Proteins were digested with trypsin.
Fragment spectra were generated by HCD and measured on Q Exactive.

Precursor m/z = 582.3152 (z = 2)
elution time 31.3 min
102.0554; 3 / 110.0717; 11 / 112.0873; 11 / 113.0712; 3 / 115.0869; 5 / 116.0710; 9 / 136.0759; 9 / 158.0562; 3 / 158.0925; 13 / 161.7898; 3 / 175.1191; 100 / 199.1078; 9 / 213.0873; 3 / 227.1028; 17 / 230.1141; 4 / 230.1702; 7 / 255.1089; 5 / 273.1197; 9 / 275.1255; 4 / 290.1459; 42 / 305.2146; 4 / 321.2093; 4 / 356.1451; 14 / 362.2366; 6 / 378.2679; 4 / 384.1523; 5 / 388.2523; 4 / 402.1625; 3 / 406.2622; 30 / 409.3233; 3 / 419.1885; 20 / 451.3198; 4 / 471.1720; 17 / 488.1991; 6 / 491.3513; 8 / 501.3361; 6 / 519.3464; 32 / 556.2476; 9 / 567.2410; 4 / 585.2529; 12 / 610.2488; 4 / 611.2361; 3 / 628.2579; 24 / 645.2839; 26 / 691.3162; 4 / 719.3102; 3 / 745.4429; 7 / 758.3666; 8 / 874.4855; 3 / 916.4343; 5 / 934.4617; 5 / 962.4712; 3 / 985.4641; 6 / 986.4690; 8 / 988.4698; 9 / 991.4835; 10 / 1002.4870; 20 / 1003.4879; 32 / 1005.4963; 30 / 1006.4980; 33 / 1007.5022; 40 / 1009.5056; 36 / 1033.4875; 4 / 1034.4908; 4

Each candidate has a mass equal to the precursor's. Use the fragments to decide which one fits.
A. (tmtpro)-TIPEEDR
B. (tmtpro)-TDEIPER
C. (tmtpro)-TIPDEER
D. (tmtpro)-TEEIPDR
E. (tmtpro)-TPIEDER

A, (tmtpro)-TIPEEDR.

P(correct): 98%
Annotated peaks: 102.0554 is imm. E, 112.0873 is imm. R-NH3, 158.0925 is y1-NH3, 175.1191 is y1, 199.1078 is int. PE-CO, 227.1028 is int. PE, 273.1197 is y2-NH3, 290.1459 is y2, 305.2146 is cleaved tag, 356.1451 is int. PEE, 378.2679 is a1, 402.1625 is y3-NH3, 406.2622 is b1, 419.1885 is y3, 471.1720 is int. PEED, 491.3513 is a2, 501.3361 is b2-H2O, 519.3464 is b2, 628.2579 is y5-NH3, 645.2839 is y5, 745.4429 is b4, 758.3666 is y6, 874.4855 is b5